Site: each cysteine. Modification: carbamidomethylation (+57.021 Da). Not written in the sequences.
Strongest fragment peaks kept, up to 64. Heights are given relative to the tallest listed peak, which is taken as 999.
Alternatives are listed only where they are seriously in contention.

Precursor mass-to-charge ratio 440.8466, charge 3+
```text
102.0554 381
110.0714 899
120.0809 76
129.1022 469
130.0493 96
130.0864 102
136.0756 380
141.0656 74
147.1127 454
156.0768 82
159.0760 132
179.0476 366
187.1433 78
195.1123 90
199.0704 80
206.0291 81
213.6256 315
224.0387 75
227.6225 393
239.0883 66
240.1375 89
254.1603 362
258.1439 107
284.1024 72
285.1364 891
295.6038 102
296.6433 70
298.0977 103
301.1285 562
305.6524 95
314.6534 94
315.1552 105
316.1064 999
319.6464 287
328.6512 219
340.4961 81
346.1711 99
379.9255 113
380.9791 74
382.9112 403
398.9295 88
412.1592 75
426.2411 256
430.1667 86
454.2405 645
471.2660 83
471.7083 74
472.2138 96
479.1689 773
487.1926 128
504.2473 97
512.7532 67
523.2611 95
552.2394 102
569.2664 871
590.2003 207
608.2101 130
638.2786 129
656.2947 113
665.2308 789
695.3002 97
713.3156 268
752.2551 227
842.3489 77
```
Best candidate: PRAEDSGEYHC [secure]
Modifications: only the fixed ones
Formula: C53H77N17O21S
Theoretical neutral mass: 1319.5201 Da
Matched intensity: 73%
Bonds covered: 8 of 10
From protein: Neuroplastin (NPTN, Q9Y639)
Residues: 208-218
Stretches of unproven order: P1-R2, A3-E4
Fragment annotation:
```text
102.0554 381 (imm(E))
110.0714 899 (imm(H))
120.0809 76 (unassigned)
129.1022 469 (unassigned)
130.0493 96 (unassigned)
130.0864 102 (unassigned)
136.0756 380 (imm(Y))
141.0656 74 (unassigned)
147.1127 454 (unassigned)
156.0768 82 (unassigned)
159.0760 132 (unassigned)
179.0476 366 (y1)
187.1433 78 (unassigned)
195.1123 90 (unassigned)
199.0704 80 (unassigned)
206.0291 81 (unassigned)
213.6256 315 (unassigned)
224.0387 75 (unassigned)
227.6225 393 (b4++)
239.0883 66 (unassigned)
240.1375 89 (unassigned)
254.1603 362 (b2)
258.1439 107 (unassigned)
284.1024 72 (unassigned)
285.1364 891 (b5++)
295.6038 102 (y4-H2O++)
296.6433 70 (unassigned)
298.0977 103 (y2-H2O)
301.1285 562 (YH internal)
305.6524 95 (unassigned)
314.6534 94 (unassigned)
315.1552 105 (unassigned)
316.1064 999 (y2)
319.6464 287 (b6-H2O++)
328.6512 219 (b6++)
340.4961 81 (unassigned)
346.1711 99 (unassigned)
379.9255 113 (unassigned)
380.9791 74 (unassigned)
382.9112 403 (unassigned)
398.9295 88 (unassigned)
412.1592 75 (EYH-H2O internal)
426.2411 256 (a4)
430.1667 86 (EYH internal)
454.2405 645 (b4)
471.2660 83 (unassigned)
471.7083 74 (unassigned)
472.2138 96 (RAED internal)
479.1689 773 (y3)
487.1926 128 (GEYH internal)
504.2473 97 (unassigned)
512.7532 67 (unassigned)
523.2611 95 (unassigned)
552.2394 102 (b5-NH3)
569.2664 871 (b5)
590.2003 207 (y4-H2O)
608.2101 130 (y4)
638.2786 129 (b6-H2O)
656.2947 113 (b6)
665.2308 789 (y5)
695.3002 97 (b7-H2O)
713.3156 268 (b7)
752.2551 227 (y6)
842.3489 77 (b8)
```

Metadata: Species: Homo sapiens. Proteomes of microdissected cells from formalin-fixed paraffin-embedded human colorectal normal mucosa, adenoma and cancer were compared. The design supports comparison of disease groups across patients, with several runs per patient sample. The peptide ions were fragmented by HCD.